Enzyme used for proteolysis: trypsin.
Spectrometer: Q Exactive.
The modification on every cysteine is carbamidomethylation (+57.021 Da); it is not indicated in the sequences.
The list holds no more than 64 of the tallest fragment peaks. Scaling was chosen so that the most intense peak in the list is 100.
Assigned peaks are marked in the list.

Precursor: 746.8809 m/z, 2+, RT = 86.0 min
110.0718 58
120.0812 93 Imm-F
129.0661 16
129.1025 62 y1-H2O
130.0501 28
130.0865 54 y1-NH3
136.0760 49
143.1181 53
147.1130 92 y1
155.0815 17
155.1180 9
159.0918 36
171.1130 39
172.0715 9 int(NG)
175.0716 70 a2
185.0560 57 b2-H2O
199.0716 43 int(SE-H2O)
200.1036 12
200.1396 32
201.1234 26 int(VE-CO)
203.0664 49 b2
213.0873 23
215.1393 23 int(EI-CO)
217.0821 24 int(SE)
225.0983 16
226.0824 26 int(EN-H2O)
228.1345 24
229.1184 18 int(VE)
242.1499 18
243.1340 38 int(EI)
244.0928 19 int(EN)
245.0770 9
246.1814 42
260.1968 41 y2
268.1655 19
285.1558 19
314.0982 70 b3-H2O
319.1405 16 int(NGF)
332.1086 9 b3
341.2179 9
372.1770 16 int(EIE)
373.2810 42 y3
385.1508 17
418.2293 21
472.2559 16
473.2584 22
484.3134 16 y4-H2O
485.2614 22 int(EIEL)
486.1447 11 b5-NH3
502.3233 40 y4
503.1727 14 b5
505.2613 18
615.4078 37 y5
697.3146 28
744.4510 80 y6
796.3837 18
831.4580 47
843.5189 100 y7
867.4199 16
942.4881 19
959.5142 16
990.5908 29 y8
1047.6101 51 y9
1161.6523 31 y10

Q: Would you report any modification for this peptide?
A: No, nothing to report.

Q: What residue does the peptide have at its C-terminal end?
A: K, lysine.

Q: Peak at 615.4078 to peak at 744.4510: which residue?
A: The separation is 129.0432, consistent with glutamate (E) at residue mass 129.0426.

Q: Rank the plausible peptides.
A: DSENGFVEIELLK - 99%